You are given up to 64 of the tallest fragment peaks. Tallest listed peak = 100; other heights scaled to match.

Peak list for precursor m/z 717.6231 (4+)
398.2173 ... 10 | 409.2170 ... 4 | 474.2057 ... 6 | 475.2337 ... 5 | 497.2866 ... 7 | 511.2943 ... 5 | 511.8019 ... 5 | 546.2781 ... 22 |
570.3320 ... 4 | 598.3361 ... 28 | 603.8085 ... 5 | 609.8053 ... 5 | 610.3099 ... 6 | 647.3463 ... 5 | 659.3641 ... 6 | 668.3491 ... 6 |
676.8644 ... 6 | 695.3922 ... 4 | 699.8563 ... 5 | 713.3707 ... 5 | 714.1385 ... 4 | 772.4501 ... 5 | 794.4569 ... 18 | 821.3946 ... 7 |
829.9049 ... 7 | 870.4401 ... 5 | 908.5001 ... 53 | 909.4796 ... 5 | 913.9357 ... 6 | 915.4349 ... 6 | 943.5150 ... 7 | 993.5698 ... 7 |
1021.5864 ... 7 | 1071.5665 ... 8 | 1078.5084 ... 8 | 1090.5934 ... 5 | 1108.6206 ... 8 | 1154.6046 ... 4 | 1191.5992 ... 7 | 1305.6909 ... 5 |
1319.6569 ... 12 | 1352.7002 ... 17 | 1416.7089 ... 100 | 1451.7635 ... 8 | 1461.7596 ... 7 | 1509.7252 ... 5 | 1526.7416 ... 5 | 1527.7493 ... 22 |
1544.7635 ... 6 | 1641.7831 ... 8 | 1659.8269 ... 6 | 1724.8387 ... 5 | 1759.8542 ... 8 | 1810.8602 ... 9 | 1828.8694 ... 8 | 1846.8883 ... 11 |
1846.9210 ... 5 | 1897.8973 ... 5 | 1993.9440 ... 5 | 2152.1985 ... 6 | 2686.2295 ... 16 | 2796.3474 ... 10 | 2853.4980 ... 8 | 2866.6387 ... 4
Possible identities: {"FIHVTPVNLSTNQPTM[Oxidation]QGNIIHAYR": "very strong, 99%"}
Mods: oxidation on M16
Calculated monoisotopic mass: 2866.4548 Da
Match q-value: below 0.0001
Protein match: T9SS C-terminal target domain-containing protein (D1632_03715, A0A3M7LG42)
Measured neutral mass: 2866.463 Da
Order taken from the database: F1-H3, G18-N19, A23-R25
Fragment assignments: 409.22 y3 | 546.28 y4 | 659.36 y5 | 772.45 y6 | 943.52 y8 | 1071.57 y9 | 609.81 y10^2 | 1319.66 y11 | 1416.71 y12 | 1544.76 y13 | 829.90 y14^2 | 1759.85 y15 | 1846.89 y16 | 398.22 b3 | 497.29 b4 | 598.34 b5 | 695.39 b6 | 794.46 b7 | 908.50 b8 | 1021.59 b9 | 511.29 b9^2 | 1108.62 b10 | 1451.76 b13 | 1154.60 y10-CH4SO | 1352.70 y12-CH4SO | 699.86 y12-H2O^2 | 1526.74 y13-H2O | 1527.75 y13-NH3 | 1641.78 y14-NH3 | 821.39 y14-NH3^2 | 1828.87 y16-H2O | 915.43 y16-NH3^2 | 1090.59 b10-H2O | 1305.69 b12-H2O | 713.37 p-NH3^4 | 474.21 int(QPTM[Oxidation]) | 610.31 y10^2 13C

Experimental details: Sample organism: Chryseobacterium nematophagum. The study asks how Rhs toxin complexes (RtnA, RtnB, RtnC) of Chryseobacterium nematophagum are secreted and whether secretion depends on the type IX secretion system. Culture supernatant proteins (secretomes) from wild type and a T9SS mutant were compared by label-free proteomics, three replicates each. Sample conditions: material: culture supernatant (secreted proteins); genotype: wild type; time: overnight culture; extract: TCA precipitation. The sample was digested using trypsin. Mass spectrometer: timsTOF HT.